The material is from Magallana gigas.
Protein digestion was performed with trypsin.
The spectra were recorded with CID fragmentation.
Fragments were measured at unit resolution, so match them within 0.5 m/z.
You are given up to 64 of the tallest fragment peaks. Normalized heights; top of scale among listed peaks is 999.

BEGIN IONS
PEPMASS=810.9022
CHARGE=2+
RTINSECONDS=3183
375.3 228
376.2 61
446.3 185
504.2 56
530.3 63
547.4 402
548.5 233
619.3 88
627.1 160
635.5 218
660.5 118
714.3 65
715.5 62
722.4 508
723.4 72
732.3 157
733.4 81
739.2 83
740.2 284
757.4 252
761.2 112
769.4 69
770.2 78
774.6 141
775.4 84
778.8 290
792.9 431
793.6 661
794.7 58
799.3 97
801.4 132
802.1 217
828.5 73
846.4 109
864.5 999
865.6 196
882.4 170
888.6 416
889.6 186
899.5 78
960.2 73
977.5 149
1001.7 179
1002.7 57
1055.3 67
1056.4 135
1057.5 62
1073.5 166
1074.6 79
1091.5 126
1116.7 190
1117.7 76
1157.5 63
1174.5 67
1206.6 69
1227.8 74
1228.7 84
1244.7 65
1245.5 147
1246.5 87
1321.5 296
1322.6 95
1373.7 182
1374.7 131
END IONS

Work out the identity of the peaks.
635.5 [y7] | 722.4 [y8 +S] | 793.6 [y9 +A] | 864.5 [y10 +A] | 977.5 [y11 +I] | 1091.5 [y12 +N] | 1206.6 [y13 +D] | 1321.5 [y14 +D] | 757.4 [b6] | 828.5 [b7 +A] | 899.5 [b8 +A] | 1073.5 [b10 +SS] | 627.1 [b5-NH3] | 739.2 [b6-H2O] | 740.2 [b6-NH3] | 882.4 [b8-NH3] | 1055.3 [b10-H2O] | 1056.4 [b10-NH3] | 802.1 [parent-H2O++] | 723.4 [y8 iso1] | 794.7 [y9 iso1] | 865.6 [y10 iso1] | 1057.5 [b10-NH3 iso1] | 1322.6 [y14 iso1]

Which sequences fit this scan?
WLDDNIAASSGGSSLK 0.90 / VM[+15.9949]EQDINNLTASIR isolated at M+1 0.05

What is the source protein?
Aminopeptidase N (A0A8W8MFB7), residues 1894 to 1909; it is shared, with other genes numbering 1.

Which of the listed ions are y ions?
y7, y8, y9, y10, y11, y12, y13 and y14.

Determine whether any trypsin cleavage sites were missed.
Count: 0.

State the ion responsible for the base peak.
The peak at m/z 864.5 is y10: the last 10 residues (AASSGGSSLK), charge 1+.